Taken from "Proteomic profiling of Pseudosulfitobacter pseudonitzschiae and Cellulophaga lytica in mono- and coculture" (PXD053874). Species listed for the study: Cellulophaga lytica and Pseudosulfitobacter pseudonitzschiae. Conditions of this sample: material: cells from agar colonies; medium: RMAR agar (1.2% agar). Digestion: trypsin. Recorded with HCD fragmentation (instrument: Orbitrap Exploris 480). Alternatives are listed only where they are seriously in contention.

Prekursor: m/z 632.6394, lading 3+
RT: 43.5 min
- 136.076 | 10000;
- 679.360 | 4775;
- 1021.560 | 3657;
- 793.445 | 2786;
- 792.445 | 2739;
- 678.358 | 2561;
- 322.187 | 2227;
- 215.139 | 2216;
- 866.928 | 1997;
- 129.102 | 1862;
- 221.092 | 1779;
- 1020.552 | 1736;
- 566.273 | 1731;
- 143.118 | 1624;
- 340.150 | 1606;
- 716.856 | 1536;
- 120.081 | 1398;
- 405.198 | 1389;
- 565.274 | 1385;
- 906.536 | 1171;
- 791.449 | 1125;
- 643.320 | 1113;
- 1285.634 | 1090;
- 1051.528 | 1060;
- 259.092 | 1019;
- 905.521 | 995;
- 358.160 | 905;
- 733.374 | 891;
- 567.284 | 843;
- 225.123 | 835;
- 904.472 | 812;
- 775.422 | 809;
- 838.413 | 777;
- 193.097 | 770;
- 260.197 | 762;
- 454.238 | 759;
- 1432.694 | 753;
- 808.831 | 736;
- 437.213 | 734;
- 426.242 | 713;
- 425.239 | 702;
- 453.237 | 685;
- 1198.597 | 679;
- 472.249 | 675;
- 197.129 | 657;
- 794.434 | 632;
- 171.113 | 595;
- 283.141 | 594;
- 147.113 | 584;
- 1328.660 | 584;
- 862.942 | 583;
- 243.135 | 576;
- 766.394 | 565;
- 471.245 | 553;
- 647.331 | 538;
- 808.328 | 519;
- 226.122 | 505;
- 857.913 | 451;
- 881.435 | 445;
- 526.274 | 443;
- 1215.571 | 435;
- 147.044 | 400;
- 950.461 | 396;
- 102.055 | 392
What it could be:
#1 YGGSVFSFFEKEIKEE, probability 99%
PTMs: none; Theoretical neutral mass: 1894.8989 Da; Precursor mass error: -1.3 ppm; Intensity explained: 36%; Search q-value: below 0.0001; Order taken from the database: G3-S4, E12-I13, K14-E16
Annotated peaks: y3+ +KEE = 405.198; y5+ +EI = 647.331; y6+ +K = 775.422; y7+ +E = 904.472; y8+ +F = 1051.528; y8++ = 526.274; y9+ +F = 1198.597; y10+ +S = 1285.634; y10++ = 643.320; y11+ +F = 1432.694; y11++ = 716.856; y12++ +V = 766.394; y14++ +GS = 838.413; y15++ +G = 866.928; b2+ +YG = 221.092; y2-H2O+ = 259.092; y15-H2O++ = 857.913; a2+ = 193.097; imm(E) = 102.055; imm(F) = 120.081; imm(Y) = 136.076
Another precursor seems to contribute: ELDLLLQDFR, charge 2, m/z 631.34; its peaks: b2+ = 243.135; y2+ = 322.187; b3+ = 358.160; y3+ = 437.213; b4+ = 471.245; y4+ = 565.274; y5+ = 678.358